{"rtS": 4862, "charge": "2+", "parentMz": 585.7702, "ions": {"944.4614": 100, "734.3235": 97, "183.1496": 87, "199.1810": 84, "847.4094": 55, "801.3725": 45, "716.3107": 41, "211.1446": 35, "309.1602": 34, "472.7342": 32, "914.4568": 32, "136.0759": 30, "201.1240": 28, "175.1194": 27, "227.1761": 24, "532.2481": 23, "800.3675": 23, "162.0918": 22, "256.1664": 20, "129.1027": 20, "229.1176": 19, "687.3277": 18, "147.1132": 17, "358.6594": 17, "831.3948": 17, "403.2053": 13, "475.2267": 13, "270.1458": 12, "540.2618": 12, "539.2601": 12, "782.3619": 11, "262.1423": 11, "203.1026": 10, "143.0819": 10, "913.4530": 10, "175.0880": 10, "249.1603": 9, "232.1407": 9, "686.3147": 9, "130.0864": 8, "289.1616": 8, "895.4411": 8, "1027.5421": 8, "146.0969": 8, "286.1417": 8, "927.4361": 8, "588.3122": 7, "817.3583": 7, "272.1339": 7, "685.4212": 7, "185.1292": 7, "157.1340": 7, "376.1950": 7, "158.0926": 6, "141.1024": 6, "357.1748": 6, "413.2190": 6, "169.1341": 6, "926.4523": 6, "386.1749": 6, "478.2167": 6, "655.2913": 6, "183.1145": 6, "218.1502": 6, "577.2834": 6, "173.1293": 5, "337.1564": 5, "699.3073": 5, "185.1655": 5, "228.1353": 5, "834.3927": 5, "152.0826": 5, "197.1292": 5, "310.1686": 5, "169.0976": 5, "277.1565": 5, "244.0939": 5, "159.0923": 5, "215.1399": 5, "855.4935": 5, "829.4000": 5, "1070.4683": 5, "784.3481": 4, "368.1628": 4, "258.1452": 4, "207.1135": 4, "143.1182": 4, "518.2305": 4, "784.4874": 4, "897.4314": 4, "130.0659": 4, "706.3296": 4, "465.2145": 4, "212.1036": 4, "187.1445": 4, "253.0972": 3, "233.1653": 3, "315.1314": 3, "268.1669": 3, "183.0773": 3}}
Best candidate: [Delta:H(2)C(2)]-FYQEVTDDK
Posterior probability: 35%
Assigned peaks: 147.1132: y1+; 262.1423: y2+; 478.2167: y4+; 577.2834: y5+; 706.3296: y6+; 834.3927: y7+; 337.1564: b2+; 465.2145: b3+; 129.1027: y1-H2O+; 130.0864: y1-NH3+; 817.3583: y7-NH3+; 146.0969: a1+; 309.1602: a2+; 136.0759: Imm-Y

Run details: organism=Bombyx mori. The sample: material: whole animal; time: pupa, day 3 post-pupation; stage: pupa. Proteins were proteolysed with trypsin. MS instrument: Orbitrap Exploris 480 | fragmentation: HCD.